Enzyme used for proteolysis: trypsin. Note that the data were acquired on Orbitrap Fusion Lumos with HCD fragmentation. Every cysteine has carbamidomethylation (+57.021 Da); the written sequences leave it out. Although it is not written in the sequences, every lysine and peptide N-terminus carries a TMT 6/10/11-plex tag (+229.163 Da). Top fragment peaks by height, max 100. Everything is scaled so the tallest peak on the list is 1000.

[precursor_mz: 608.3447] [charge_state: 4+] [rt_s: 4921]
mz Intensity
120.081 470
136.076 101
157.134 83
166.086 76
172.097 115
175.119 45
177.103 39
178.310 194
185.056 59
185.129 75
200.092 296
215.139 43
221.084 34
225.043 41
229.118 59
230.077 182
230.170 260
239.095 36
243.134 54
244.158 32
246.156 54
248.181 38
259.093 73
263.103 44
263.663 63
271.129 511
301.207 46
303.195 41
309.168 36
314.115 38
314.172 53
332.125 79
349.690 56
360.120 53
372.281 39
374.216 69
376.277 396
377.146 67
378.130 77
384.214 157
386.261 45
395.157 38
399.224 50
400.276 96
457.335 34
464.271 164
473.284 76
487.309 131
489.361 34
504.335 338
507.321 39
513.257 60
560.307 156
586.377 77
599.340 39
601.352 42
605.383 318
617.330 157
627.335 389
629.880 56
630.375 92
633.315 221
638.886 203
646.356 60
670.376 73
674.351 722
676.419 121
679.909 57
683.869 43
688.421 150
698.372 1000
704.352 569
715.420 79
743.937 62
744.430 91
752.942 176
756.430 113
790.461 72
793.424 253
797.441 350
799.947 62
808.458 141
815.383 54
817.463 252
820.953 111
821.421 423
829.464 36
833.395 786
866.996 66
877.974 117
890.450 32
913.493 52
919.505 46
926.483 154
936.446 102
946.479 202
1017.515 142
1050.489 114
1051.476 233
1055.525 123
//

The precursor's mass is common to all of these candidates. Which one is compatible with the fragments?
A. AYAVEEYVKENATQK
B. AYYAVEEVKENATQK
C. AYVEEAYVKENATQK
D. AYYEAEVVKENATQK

Answer: B

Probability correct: 99%
Annotation: 376.277 (y_1) | 504.335 (y_2) | 605.383 (y_3) | 303.195 (y_3++) | 676.419 (y_4) | 790.461 (y_5) | 919.505 (y_6) | 638.886 (y_7++) | 688.421 (y_8++) | 752.942 (y_9++) | 817.463 (y_10++) | 866.996 (y_11++) | 301.207 (b_1) | 464.271 (b_2) | 627.335 (b_3) | 698.372 (b_4) | 797.441 (b_5) | 926.483 (b_6) | 1055.525 (b_7) | 756.430 (b_9++) | 820.953 (b_10++) | 877.974 (b_11++) | 913.493 (b_12++) | 487.309 (y_2-NH3) | 244.158 (y_2-NH3++) | 629.880 (y_7-H2O++) | 630.375 (y_7-NH3++) | 679.909 (y_8-NH3++) | 743.937 (y_9-H2O++) | 744.430 (y_9-NH3++) | 808.458 (y_10-H2O++) | 599.340 (a_3) | 670.376 (a_4) | 586.377 (internal-EVK) | 601.352 (internal-KEN) | 715.420 (internal-EEVK) | 136.076 (imm(Y)) | 230.170 (intact tag)